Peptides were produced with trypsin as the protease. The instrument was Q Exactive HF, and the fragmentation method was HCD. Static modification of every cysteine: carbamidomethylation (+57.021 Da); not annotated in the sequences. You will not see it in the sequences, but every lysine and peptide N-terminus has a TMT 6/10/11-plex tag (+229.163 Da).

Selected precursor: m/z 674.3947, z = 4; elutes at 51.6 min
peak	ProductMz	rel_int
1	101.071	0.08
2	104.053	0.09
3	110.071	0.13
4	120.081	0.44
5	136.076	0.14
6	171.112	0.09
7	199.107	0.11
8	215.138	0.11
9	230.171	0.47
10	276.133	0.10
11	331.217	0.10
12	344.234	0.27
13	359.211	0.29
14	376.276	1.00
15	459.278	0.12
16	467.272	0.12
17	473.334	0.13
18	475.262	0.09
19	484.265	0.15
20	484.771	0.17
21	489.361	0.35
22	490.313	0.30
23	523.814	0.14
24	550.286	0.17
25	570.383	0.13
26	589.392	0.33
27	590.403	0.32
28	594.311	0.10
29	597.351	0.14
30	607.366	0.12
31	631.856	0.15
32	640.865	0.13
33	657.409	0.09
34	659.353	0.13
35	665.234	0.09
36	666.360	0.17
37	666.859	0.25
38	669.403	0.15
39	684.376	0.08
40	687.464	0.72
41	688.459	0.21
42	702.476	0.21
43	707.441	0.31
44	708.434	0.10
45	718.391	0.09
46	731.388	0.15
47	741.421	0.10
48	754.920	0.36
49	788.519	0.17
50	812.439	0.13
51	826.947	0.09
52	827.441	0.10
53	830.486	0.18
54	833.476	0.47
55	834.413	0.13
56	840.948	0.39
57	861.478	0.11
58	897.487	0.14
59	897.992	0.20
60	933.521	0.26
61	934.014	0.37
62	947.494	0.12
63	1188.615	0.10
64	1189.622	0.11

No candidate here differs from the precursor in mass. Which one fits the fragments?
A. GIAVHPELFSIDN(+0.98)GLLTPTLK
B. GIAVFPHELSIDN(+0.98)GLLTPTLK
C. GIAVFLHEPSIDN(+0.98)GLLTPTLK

Choose A, GIAVHPELFSIDN(+0.98)GLLTPTLK. b and y ions matched in the spectrum: 16 for A, 13 for B and 13 for C.

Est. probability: 98%
Matched peaks: 110.071 (immonium H), 120.081 (immonium F), 171.112 (AV internal), 199.107 (TP internal), 215.138 (LT internal), 230.171 (intact tag), 344.234 (y4++), 376.276 (y1), 467.272 (b7++), 489.361 (y2), 523.814 (b8++), 570.383 (b4), 590.403 (y3), 597.351 (b9++), 631.856 (b10-H2O++), 640.865 (b10++), 687.464 (y4), 707.441 (b5), 754.920 (b12++), 788.519 (y5), 812.439 (b13++), 840.948 (b14++), 897.487 (b15++), 897.992 (b15++ isotope)